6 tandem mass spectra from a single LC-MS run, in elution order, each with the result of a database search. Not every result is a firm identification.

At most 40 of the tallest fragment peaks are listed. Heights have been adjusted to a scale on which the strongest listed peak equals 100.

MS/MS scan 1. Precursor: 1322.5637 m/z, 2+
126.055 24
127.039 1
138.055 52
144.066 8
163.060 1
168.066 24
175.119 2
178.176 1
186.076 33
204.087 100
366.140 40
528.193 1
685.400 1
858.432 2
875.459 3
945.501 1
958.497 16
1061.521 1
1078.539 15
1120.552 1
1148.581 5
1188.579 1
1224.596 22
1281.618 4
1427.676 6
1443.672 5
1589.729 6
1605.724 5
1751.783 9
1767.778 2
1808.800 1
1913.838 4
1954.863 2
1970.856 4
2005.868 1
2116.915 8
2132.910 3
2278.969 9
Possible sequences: no confident match

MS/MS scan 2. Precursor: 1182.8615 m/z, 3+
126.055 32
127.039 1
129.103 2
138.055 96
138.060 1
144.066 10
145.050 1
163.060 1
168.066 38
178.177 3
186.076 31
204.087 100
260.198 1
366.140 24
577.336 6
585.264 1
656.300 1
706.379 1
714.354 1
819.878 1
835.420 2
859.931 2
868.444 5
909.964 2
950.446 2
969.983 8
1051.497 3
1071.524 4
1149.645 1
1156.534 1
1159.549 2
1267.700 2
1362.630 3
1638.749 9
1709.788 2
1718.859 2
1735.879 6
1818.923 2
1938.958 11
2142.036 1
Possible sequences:
#1 IISENKTDEEPGYIK plus an N-glycan near 1810 Da; its composition is open, taking the precursor as the M+1 isotope peak (prob. 90%)
Annotated peaks:
129.10  y1-H2O
138.06  HexNAc fragment
144.07  HexNAc fragment
168.07  HexNAc-2H2O
186.08  HexNAc-H2O
204.09  HexNAc
260.20  y2
366.14  HexHexNAc
577.34  y5
706.38  y6
835.42  y7
868.44  Y0^2
950.45  y8
969.98  Y1^2
1051.50  y9
1071.52  Y2^2
1159.55  b10
1735.88  Y0
1938.96  Y1
2142.04  Y2

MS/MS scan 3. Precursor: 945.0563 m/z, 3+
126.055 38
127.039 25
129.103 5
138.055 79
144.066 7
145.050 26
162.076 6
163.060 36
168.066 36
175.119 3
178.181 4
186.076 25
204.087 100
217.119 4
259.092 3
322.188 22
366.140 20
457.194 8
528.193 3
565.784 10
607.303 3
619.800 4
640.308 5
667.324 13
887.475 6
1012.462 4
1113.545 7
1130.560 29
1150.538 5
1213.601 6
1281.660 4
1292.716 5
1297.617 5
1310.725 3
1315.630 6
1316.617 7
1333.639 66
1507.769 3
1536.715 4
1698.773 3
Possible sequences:
#1 N[Glycan:HexNAc2Hex8]ESHLIDFR (prob. 90%)
Annotated peaks:
138.06  HexNAc fragment
144.07  HexNAc fragment
168.07  HexNAc-2H2O
175.12  y1
186.08  HexNAc-H2O
204.09  HexNAc
322.19  y2
366.14  HexHexNAc
528.19  Hex2HexNAc
565.78  Y0^2
667.32  Y1^2
887.48  y7
1130.56  Y0
1333.64  Y1
1536.72  Y2
1698.77  Y3

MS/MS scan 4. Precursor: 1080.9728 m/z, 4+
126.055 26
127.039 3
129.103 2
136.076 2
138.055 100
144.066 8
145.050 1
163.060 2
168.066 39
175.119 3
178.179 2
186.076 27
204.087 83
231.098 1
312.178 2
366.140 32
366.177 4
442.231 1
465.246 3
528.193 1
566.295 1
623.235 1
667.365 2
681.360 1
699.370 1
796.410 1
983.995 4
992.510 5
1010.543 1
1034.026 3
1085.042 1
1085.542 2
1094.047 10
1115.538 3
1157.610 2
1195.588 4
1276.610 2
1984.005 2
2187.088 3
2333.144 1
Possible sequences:
#1 VEHVTFN[Glycan:HexNAc6Hex6Fuc1]FTLENQIHR (prob. 90%)
Annotated peaks:
138.06  HexNAc fragment
144.07  HexNAc fragment
168.07  HexNAc-2H2O
175.12  y1
186.08  HexNAc-H2O
204.09  HexNAc
312.18  y2
366.14  HexHexNAc
366.18  b3
465.25  b4
528.19  Hex2HexNAc
566.30  b5
667.37  y5
796.41  y6
1010.54  y8
1094.05  Y1^2
1157.61  y9
1195.59  Y2^2
1276.61  Y3^2
1984.01  Y0
2187.09  Y1
2333.14  Y1+Fuc

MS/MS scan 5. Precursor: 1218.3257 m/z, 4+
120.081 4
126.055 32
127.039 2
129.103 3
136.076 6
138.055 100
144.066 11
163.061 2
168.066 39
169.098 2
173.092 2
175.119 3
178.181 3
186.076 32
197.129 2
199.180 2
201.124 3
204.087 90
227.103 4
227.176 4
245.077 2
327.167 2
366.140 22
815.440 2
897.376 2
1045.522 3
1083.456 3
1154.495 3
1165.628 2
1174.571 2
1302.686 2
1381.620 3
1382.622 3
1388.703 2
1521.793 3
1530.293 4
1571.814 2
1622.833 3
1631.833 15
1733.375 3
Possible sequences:
#1 ILLQDLSSSAHHLANATLETEWFHGLR plus an N-glycan near 1810 Da; its composition is open, taking the precursor as the M+1 isotope peak (prob. 90%)
Annotated peaks:
120.08  immonium F
138.06  HexNAc fragment
144.07  HexNAc fragment
168.07  HexNAc-2H2O
173.09  int AT
175.12  y1
186.08  HexNAc-H2O
199.18  a2
201.12  int LS
204.09  HexNAc
227.18  b2
366.14  HexHexNAc
815.44  y6
1045.52  y8
1165.63  b11
1174.57  y9
1302.69  b12
1388.70  y11
1530.29  Y0^2
1631.83  Y1^2
1733.38  Y2^2

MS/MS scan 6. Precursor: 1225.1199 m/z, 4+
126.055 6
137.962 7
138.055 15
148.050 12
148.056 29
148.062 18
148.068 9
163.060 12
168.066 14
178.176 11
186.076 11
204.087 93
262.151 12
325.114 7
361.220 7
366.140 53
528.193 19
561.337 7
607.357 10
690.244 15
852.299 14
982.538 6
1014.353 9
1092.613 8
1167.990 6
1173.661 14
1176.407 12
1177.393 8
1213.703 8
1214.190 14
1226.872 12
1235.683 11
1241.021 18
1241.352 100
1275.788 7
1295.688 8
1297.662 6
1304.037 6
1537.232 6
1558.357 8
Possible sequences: not identified

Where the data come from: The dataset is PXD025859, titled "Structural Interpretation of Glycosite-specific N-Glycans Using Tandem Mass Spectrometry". The study develops StrucGP, an algorithm for interpreting site-specific N-glycan structures on intact glycopeptides from tandem mass spectra. Intact glycopeptides from mouse brain, Drosophila cells and a mixture of four standard glycoproteins were analysed, using different combinations of desalting and enrichment columns and exoglycosidase digestions (sialidase, fucosidase, hexosaminidase, galactosidase) to validate the structure assignments. The protein sample was treated with trypsin for digestion. Which instrument and fragmentation? Orbitrap Fusion Lumos and HCD.